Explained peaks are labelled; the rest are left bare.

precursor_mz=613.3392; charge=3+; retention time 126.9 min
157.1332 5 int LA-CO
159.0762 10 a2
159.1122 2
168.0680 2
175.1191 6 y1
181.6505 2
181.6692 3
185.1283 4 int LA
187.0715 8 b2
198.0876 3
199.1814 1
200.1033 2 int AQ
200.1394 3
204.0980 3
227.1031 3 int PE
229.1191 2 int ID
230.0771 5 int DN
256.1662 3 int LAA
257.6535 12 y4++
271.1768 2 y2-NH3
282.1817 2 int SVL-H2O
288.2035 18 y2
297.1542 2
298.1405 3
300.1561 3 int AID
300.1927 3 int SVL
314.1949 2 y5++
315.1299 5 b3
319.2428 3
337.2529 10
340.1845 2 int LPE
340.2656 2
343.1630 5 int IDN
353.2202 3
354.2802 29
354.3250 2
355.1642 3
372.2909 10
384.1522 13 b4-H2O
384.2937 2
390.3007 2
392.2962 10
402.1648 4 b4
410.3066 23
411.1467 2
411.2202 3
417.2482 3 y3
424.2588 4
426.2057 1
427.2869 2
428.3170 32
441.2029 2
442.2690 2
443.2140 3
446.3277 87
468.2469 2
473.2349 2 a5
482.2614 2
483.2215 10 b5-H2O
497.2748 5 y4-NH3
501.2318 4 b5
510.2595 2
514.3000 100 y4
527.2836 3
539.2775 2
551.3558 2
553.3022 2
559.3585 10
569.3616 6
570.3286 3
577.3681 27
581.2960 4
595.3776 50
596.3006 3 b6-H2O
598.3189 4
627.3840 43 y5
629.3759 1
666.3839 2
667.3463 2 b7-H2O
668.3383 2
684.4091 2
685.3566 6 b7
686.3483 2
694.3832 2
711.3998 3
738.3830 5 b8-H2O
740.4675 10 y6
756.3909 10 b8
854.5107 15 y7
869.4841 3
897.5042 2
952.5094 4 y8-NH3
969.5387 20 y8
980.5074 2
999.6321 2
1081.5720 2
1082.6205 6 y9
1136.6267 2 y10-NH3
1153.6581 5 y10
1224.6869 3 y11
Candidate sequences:
  DAQSVLAAIDNLLPEIR	99%
Mods: none | Precursor error: +0.7 ppm | Intensity explained: 48% | From protein: Flavin-dependent monooxygenase, oxygenase subunit HsaA (hsaA, P9WJA1) | Observed mass: 1836.996 Da

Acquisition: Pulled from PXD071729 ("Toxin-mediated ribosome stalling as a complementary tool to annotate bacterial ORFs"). The biological material was derived from Mycobacterium tuberculosis H37Rv. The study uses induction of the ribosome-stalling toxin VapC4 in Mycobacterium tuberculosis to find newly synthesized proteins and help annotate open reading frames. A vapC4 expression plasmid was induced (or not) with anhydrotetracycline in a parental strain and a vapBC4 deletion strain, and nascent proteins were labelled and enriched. The enzyme used for digestion was trypsin. Spectrometer: Orbitrap Eclipse.